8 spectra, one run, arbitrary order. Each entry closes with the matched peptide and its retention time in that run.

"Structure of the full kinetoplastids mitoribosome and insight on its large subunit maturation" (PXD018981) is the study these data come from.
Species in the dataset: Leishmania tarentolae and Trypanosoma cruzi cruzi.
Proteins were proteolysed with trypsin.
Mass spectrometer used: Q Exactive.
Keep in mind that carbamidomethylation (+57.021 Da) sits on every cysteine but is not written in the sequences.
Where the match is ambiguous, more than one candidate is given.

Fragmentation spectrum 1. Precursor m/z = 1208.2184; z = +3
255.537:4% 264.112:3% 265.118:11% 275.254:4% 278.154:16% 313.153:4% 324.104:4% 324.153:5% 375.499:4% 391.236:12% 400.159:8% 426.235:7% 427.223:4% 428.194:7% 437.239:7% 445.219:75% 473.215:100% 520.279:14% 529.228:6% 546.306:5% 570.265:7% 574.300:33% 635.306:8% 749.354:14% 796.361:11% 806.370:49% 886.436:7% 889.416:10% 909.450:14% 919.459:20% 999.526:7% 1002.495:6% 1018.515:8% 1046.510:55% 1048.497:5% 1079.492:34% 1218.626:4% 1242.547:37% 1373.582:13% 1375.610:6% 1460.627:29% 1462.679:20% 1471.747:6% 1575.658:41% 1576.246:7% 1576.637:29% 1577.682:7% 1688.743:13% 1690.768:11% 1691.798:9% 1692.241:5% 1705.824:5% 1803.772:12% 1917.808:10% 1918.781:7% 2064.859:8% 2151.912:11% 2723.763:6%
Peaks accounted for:
ion	m/z
y2	278.154
y3	391.236
y4	520.279
y5	635.306
y6	749.354
y7	806.370
y8	919.459
y9	1079.492
y10	1242.547
y11	1373.582
y12	1460.627
y13	1575.658
y14	1688.743
y15	1803.772
y16	1917.808
y17	2064.859
y18	2151.912
b2	265.118
b4	473.215
b5	570.265
b7	796.361
b8	909.450
b9	1046.510
b13	1471.747
b15	1705.824
a4	445.219
a9	1018.515
int. PTN	313.153
int. YC	324.104
int. PPE	324.153
int. PTNL	426.235
int. PPEI	437.239
int. PPEIH	574.300
Best match: TYAHPPEIHPTNLSFNDIDSMYCIGNDELMK, very high, 99%
RT: 132.6 min

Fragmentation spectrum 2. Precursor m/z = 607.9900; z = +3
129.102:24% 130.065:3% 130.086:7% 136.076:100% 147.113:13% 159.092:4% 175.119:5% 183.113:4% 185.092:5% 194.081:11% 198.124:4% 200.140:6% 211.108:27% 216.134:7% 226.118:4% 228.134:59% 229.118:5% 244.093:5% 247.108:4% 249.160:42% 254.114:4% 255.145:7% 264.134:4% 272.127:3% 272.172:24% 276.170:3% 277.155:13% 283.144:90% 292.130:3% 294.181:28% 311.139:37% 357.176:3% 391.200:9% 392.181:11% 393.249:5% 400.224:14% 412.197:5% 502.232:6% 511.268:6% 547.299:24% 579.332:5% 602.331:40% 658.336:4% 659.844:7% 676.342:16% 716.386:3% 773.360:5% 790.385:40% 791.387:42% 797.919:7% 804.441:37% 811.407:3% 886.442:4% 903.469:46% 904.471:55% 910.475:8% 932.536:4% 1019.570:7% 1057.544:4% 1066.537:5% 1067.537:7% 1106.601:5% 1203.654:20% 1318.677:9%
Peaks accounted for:
ion	m/z
y1	147.113
y2	294.181
y3	393.249
y4	579.332
y6	804.441
y7	932.536
y8	1019.570
y9	1106.601
y10	1203.654
y10^2	602.331
y11	1318.677
y11^2	659.844
y12^2	716.386
y13^2	797.919
b2	228.134
b3	391.200
y1-H2O	129.102
y1-NH3	130.086
y2-H2O	276.170
y2-NH3	277.155
b2-NH3	211.108
a2	200.140
int. PS	185.092
int. PQ-CO	198.124
int. SK	216.134
int. PQ	226.118
int. ID	229.118
int. PSS-H2O	254.114
int. QY-CO	264.134
int. PSS	272.127
int. QY	292.130
int. YID	392.181
int. PQW	412.197
int. PQWV	511.268
int. PQWVF	658.336
Imm-Y	136.076
Imm-W	159.092
Best match: VQYIDPSSKPQWVFK, very high, 99%
Further peaks fit a co-eluting peptide: FYLNEFQPR [z=2] - y1 175.119, y2 272.172, b2 311.139, y4 547.299, y5 676.342, y6 790.385, y7 903.469, y8 1066.537
RT: 108.3 min

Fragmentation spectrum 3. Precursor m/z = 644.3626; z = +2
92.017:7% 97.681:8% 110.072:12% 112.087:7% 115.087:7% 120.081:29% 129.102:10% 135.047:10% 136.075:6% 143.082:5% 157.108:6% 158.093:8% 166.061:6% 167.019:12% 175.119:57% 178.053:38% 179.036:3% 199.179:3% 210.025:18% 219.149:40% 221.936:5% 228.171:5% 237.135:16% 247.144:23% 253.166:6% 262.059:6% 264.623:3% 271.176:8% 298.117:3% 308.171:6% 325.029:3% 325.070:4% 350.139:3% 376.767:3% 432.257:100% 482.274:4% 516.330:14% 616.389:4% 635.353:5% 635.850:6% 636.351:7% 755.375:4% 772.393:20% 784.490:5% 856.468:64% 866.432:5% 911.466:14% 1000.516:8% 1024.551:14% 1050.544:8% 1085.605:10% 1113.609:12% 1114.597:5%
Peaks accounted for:
ion	m/z
y1	175.119
y4	432.257
y7	772.393
b2	247.144
b4	516.330
b7	856.468
b9	1000.516
b10	1113.609
y1-H2O	157.108
y1-NH3	158.093
y2-NH3	271.176
y7-NH3	755.375
y8-NH3	911.466
y9-NH3	1024.551
a2	219.149
a10	1085.605
p-H2O^2	635.353
p-NH3^2	635.850
Imm-R-NH3	112.087
Imm-F	120.081
p-NH3^2 M+1	636.351
Best match: FVIRQPDGSLR, very high, 99%
RT: 74.2 min

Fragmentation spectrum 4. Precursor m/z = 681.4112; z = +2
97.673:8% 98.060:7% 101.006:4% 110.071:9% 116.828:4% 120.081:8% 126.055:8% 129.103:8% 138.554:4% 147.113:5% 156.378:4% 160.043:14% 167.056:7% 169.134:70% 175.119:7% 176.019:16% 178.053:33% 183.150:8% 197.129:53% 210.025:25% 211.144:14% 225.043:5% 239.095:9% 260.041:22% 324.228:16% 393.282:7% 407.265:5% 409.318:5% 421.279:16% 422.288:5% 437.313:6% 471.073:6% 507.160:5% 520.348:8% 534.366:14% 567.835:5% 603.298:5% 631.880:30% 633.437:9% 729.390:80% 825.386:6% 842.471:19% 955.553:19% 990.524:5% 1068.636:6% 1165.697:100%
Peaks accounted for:
ion	m/z
y1	147.113
y6	729.390
y7	842.471
y8	955.553
y9	1068.636
y10	1165.697
y11^2	631.880
b2	197.129
b4	407.265
b5	520.348
b6	633.437
y1-H2O	129.103
a2	169.134
int. PL-CO	183.150
int. PL	211.144
int. PLL	324.228
int. PPLL	421.279
int. PLLI	437.313
int. PPLLI	534.366
Best match: VPPLLIPAEREK, very high, 99%
RT: 82.0 min

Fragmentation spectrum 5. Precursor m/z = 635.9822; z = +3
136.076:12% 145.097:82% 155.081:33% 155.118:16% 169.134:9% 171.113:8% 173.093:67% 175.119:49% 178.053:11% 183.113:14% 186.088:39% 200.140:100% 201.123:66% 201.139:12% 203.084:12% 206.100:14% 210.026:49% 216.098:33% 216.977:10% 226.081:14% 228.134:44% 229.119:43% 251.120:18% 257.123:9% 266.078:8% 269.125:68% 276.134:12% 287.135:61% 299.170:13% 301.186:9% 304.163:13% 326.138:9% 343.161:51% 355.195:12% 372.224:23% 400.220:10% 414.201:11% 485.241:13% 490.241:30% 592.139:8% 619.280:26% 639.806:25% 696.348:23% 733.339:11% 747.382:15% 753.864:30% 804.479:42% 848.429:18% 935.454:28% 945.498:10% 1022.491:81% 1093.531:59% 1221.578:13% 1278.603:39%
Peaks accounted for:
ion	m/z
y1	175.119
y2	304.163
y3	490.241
y4	619.280
y5	747.382
y6	848.429
y7	935.454
y8	1022.491
y9	1093.531
y10	1221.578
y11	1278.603
y11^2	639.806
y12^2	696.348
y13^2	753.864
b2	173.093
b3	287.135
b4	400.220
b2-H2O	155.081
b3-H2O	269.125
a2	145.097
a4	372.224
int. IG	171.113
int. GQ	186.088
int. NI-CO	200.140
int. ID-CO	201.123
int. TN	216.098
int. NI	228.134
int. ID	229.119
int. GQA	257.123
int. IGQ	299.170
int. NID	343.161
int. DIGQ	414.201
Best match: ATNIDIGQASSTKEWER, very high, 99%
RT: 81.8 min

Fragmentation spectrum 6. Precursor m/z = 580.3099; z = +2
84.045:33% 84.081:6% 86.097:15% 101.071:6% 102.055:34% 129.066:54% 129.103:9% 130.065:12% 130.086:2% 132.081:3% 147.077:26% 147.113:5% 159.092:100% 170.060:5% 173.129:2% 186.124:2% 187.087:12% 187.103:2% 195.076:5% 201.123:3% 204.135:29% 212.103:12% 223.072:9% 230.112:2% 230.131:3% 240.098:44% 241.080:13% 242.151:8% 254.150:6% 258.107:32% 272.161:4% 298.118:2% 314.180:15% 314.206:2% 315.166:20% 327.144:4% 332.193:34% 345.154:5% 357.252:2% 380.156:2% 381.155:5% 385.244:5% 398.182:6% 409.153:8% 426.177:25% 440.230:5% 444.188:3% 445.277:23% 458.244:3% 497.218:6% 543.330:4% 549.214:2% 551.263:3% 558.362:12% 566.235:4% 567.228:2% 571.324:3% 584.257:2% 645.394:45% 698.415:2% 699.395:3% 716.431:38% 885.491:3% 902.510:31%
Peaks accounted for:
ion	m/z
y1	147.113
y2	204.135
y3	332.193
y4	445.277
y5	558.362
y6	645.394
y7	716.431
y8	902.510
b2	258.107
b3	444.188
y1-H2O	129.103
y1-NH3	130.086
y2-H2O	186.124
y3-H2O	314.180
y3-NH3	315.166
y7-H2O	698.415
y8-NH3	885.491
b2-H2O	240.098
b2-NH3	241.080
b3-H2O	426.177
b4-H2O	497.218
a1	102.055
a2	230.112
int. SL-CO	173.129
int. SL	201.123
int. IQ	242.151
int. ASL-H2O	254.150
int. ASL	272.161
int. SLI	314.206
int. WAS-H2O	327.144
int. WAS	345.154
int. ASLI	385.244
int. WASL	458.244
Imm-E-H2O	84.045
Imm-K-NH3	84.081
Imm-L/I	86.097
Imm-Q	101.071
Imm-W	159.092
Best match: EQWASLIQGK, very high, 99%
RT: 104.3 min

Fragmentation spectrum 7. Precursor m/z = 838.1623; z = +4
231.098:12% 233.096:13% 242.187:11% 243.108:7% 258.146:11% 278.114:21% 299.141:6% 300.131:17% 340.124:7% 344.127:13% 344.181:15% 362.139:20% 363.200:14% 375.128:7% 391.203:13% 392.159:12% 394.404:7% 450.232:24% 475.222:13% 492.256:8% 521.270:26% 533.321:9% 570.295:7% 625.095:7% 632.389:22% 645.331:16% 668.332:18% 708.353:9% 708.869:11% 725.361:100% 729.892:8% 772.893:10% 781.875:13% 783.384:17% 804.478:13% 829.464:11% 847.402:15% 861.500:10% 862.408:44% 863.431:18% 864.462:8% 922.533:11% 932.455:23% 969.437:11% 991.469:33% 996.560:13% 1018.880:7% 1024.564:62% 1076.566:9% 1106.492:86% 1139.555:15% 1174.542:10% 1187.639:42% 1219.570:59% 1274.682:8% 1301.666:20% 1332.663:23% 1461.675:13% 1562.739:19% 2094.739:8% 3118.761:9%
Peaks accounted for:
ion	m/z
y3	363.200
y4	450.232
y5	521.270
y6	668.332
y7	725.361
y8	862.408
y9	991.469
y10	1106.492
y11	1219.570
y12	1332.663
y13	1461.675
y14	1562.739
y14^2	781.875
y15^2	847.402
y17^2	932.455
b2	242.187
b5	533.321
b6	632.389
b8	804.478
b9	861.500
b10	1024.564
b11	1187.639
b12	1301.666
b13^2	708.353
a10	996.560
int. TE	231.098
int. MT	233.096
int. NAG	243.108
int. YN	278.114
int. NNA	300.131
int. MTE-H2O	344.127
int. TEL	344.181
int. MTE	362.139
int. YNN	392.159
int. LMTE	475.222
Best match: LKGPHVTAGYYNNAGLMTELIDEHGFASTSR, very high, 99%
RT: 129.7 min

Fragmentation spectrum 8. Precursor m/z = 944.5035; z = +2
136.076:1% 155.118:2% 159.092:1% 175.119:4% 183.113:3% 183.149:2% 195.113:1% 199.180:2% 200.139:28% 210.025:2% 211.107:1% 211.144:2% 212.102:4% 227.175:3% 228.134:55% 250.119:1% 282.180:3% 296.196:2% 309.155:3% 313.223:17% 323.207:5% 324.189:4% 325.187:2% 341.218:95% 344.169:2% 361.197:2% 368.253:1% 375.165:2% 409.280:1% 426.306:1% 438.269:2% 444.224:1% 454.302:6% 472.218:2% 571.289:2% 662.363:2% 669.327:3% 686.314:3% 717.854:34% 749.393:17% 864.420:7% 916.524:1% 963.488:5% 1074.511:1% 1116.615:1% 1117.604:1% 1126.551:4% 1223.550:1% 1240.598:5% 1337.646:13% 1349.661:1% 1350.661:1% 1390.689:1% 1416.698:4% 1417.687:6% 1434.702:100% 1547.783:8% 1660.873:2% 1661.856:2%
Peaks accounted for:
ion	m/z
y1	175.119
y2	361.197
y5	662.363
y6	749.393
y7	864.420
y8	963.488
y9	1126.551
y10	1240.598
y11	1337.646
y11^2	669.327
y12	1434.702
y12^2	717.854
y13	1547.783
y14	1660.873
b2	228.134
b3	341.218
b4	454.302
y2-NH3	344.169
y12-H2O	1416.698
b2-NH3	211.107
b3-H2O	323.207
b3-NH3	324.189
a2	200.139
a3	313.223
a4	426.306
int. LP-CO	183.149
int. PP	195.113
int. LL-CO	199.180
int. LP	211.144
int. PN	212.102
int. LL	227.175
int. PPN	309.155
int. PNY	375.165
int. PPNY	472.218
int. PPNYV	571.289
int. PPNYVD	686.314
Imm-Y	136.076
Imm-W	159.092
Best match: NLLLPPNYVDSSTLWR, very high, 99%
RT: 134.7 min